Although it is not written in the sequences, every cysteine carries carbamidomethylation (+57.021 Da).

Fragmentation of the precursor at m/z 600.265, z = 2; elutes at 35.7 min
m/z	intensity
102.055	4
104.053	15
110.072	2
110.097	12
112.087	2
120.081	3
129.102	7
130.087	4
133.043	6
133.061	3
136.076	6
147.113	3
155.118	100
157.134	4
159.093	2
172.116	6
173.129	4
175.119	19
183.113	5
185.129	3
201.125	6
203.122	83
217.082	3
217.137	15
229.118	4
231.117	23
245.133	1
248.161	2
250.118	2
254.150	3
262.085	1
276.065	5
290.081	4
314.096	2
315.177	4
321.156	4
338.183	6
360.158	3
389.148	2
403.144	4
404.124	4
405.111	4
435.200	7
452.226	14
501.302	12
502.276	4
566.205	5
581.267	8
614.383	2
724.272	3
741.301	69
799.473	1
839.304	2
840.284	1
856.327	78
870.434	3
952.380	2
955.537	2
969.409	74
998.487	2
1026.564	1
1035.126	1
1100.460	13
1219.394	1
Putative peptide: VMLDCENYR
Reliability: 0.99
Alternatives: none found
Modified residues: only the fixed ones; Share of listed intensity explained: 70%; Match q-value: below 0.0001; From protein: RNA-binding protein KhpB (khpB, A0AAE6M8Q9); Neutral mass: 1198.515 Da
Marked peaks:
- imm. E, 102.055
- imm. M, 104.053
- imm. R-NH3, 112.087
- imm. C(cam), 133.043
- imm. Y, 136.076
- y1, 175.119
- int LD-CO, 201.125
- a2, 203.122
- int ML-CO, 217.137
- int LD, 229.118
- b2, 231.117
- int ML, 245.133
- int CE-CO, 262.085
- int DC, 276.065
- int CE, 290.081
- y2-NH3, 321.156
- y2, 338.183
- int MLD, 360.158
- int LDC, 389.148
- int CEN, 404.124
- int DCE, 405.111
- y3-NH3, 435.200
- y3, 452.226
- y4, 581.267
- y5-NH3, 724.272
- y5, 741.301
- y6-NH3, 839.304
- y6, 856.327
- y7-NH3, 952.380
- y7, 969.409
- y8, 1100.460

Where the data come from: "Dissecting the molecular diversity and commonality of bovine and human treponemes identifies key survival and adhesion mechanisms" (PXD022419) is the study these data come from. enzyme=trypsin. Acquisition was done on Q Exactive.